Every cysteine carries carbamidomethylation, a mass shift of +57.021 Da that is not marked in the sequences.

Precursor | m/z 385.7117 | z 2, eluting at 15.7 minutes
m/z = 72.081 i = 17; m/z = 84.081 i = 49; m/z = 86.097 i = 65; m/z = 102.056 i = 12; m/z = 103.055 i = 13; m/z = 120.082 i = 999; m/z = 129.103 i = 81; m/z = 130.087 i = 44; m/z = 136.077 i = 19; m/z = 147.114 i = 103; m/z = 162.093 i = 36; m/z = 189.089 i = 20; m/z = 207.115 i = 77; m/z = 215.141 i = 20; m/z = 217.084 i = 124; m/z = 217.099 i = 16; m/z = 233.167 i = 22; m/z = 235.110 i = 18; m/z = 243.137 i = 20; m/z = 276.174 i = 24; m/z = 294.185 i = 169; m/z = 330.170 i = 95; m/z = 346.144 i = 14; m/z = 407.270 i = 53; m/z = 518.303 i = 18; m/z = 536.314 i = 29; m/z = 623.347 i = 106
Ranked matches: no confident match
Observed mass: 769.409 Da

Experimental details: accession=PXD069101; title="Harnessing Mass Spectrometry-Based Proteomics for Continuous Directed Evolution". The sample under study is from Saccharomyces cerevisiae. Conditions of this sample: method: nano C18 LC, Orbitrap Fusion DDA, label-free. Proteolysis was carried out with trypsin. Fragmentation used: HCD.